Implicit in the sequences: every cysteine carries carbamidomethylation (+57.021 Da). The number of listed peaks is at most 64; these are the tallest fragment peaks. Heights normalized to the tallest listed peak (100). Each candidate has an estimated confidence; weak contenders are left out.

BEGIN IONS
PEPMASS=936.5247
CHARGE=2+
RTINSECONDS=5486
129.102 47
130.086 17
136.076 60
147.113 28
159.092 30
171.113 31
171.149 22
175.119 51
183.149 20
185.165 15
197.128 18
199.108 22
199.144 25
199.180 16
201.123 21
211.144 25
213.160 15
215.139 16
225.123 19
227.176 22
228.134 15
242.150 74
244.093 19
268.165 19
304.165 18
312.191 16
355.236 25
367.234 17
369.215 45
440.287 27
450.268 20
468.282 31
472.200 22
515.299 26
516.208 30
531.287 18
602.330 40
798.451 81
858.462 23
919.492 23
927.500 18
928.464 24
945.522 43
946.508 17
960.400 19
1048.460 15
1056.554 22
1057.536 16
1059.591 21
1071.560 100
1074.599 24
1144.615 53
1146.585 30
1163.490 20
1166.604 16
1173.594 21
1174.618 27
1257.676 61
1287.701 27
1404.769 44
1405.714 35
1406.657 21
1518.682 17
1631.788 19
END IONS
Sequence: TPLGVFLAQFPVAQQQK - 99%
Modified residues: none
Calculated mass: 1871.0305 Da
Precursor mass error: +2.3 ppm
Intensity explained: 40%
Backbone bonds with an ion: 11 of 16
Species: Mus musculus
Stretches of unproven order: T1-P2, A8-Q9, P11-V12
Ions assigned: 129.102: y1-H2O; 130.086: y1-NH3; 147.113: y1; 171.113: a2; 199.108: b2; 268.165: int PLG; 304.165: int GVF; 312.191: b3; 367.234: int PLGV; 369.215: b4; 440.287: a5; 450.268: b5-H2O; 468.282: b5; 531.287: y4; 602.330: y5; 798.451: y7; 945.522: y8; 1056.554: y9-NH3; 1074.599: b10; 1144.615: y10; 1257.676: y11; 1404.769: y12

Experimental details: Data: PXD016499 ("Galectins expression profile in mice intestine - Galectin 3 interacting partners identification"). The sample was prepared from Mus musculus. Experimental condition: strain: C57BL/6; material: jejunum enterocytes. Protease used: trypsin. Fragmentation type: HCD.